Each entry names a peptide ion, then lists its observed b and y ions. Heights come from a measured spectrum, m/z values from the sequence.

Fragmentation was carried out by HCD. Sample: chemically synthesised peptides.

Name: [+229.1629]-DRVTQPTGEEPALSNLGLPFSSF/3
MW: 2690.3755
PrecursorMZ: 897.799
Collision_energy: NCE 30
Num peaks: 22
166.086 54 y1
253.118 86 y2
340.150 64 y3
345.197 21 b1
415.240 32 b5^2
487.219 32 y4
584.271 730 y5
607.322 64 b9^2
671.844 344 b10^2
697.356 21 y6
701.414 21 b4
720.370 43 b11^2
755.889 301 b12^2
812.431 247 b13^2
829.473 54 b5
855.947 172 b14^2
912.968 387 b15^2
969.510 258 b16^2
998.021 999 b17^2
1054.563 763 b18^2
1176.624 43 b20^2
1342.680 75 b10

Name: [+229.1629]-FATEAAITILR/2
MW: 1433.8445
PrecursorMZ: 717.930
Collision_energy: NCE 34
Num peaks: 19
175.119 999 y1
288.203 90 y2
377.239 749 b1
401.287 100 y3
448.276 380 b2
502.335 60 y4
549.323 230 b3
678.366 420 b4
686.456 90 y6
749.403 380 b5
757.493 470 y7
820.440 699 b6
886.536 180 y8
933.524 450 b7
987.583 480 y9
1034.572 400 b8
1058.620 739 y10
1147.656 90 b9
1260.740 190 b10

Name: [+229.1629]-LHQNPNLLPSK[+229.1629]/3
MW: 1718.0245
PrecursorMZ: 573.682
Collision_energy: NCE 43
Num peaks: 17
240.660 40 b2^2
280.684 80 y3^2
304.690 240 b3^2
343.254 190 b1
361.711 649 b4^2
376.276 340 y1
410.237 180 b5^2
463.308 300 y2
467.259 240 b6^2
480.313 420 b2
523.801 50 b7^2
560.361 999 y3
608.372 230 b3
673.445 110 y4
722.415 320 b4
786.529 20 y5
933.510 40 b6

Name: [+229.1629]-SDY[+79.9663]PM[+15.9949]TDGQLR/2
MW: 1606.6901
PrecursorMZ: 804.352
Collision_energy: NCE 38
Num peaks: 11
175.119 330 y1
288.203 60 y2
317.202 120 b1
416.262 30 y3
432.229 549 b2
473.283 999 y4
588.310 160 y5
675.259 250 b3
689.358 80 y6
1135.422 30 b7
1176.475 30 y9

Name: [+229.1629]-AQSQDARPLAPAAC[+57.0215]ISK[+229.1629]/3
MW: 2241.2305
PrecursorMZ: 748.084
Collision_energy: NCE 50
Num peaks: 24
301.207 749 b1
376.276 330 y1
429.266 619 b2
463.308 500 y2
493.764 50 b7^2
516.298 320 b3
576.392 140 y3
598.833 20 b9^2
634.351 30 b10^2
644.357 230 b4
682.878 20 b11^2
718.396 40 b12^2
736.422 120 y4
753.915 10 b13^2
759.383 999 b5
807.460 100 y5
830.421 220 b6
878.497 60 y6
890.472 10 b15^2
975.549 130 y7
986.522 20 b7
1046.587 30 y8
1083.574 40 b8
1256.723 30 y10

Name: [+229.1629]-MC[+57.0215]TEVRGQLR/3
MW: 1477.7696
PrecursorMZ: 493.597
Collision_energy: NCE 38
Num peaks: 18
175.119 350 y1
288.203 40 y2
315.196 20 y5^2
361.211 150 b1
364.730 999 y6^2
416.262 20 y3
429.251 20 y7^2
473.283 290 y4
479.775 20 y8^2
503.754 50 b6^2
521.241 140 b2
532.265 40 b7^2
559.790 100 y9^2
596.294 230 b8^2
622.289 140 b3
652.836 100 b9^2
751.332 300 b4
850.400 20 b5

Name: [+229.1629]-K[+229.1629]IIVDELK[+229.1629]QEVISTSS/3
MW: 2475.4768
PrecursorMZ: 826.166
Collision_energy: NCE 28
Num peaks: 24
193.082 333 y2
294.130 200 y3
294.218 67 b1^2
350.760 67 b2^2
381.162 233 y4
407.302 200 b3^2
456.836 166 b4^2
494.246 200 y5
514.349 666 b5^2
578.871 166 b6^2
593.314 67 y6
635.413 233 b7^2
814.042 233 b8^2
850.415 67 y8
878.071 233 b9^2
942.592 466 b10^2
992.127 999 b11^2
1027.692 67 b5
1048.669 999 b12^2
1092.185 466 b13^2
1142.708 100 b14^2
1156.734 33 b6
1207.673 67 y9
1449.800 67 y11

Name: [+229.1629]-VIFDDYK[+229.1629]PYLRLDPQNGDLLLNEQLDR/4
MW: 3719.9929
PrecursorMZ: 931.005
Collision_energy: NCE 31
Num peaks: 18
175.119 74 y1
670.387 74 b7^2
699.731 999 b13^3
704.418 74 b4
774.374 37 y6
819.445 185 b5
870.132 111 b18^3
887.458 37 y7
907.827 37 b19^3
945.521 74 b20^3
968.192 259 y22^3
1000.542 37 y8
1006.535 74 y23^3
1049.093 37 b13^2
1113.626 74 y9
1182.968 37 b26^3
1191.624 37 y20^2
1624.829 259 y14

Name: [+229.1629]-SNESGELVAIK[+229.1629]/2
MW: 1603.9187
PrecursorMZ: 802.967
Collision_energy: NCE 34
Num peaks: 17
317.202 200 b1
376.276 999 y1
431.245 166 b2
489.360 400 y2
560.288 300 b3
560.397 566 y3
647.320 133 b4
659.465 200 y4
704.341 67 b5
772.549 133 y5
833.384 366 b6
946.468 300 b7
958.613 67 y7
1045.536 266 b8
1116.573 300 b9
1229.657 133 b10
1288.731 33 y10

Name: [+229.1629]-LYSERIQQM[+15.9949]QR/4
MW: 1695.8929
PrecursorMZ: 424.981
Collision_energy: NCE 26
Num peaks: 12
175.119 30 y1
303.178 30 y2
439.750 10 b5^2
450.213 40 y3
488.261 50 y7^2
506.318 140 b2
552.783 60 y8^2
560.322 30 b7^2
578.271 40 y4
596.299 999 y9^2
624.351 20 b8^2
706.330 10 y5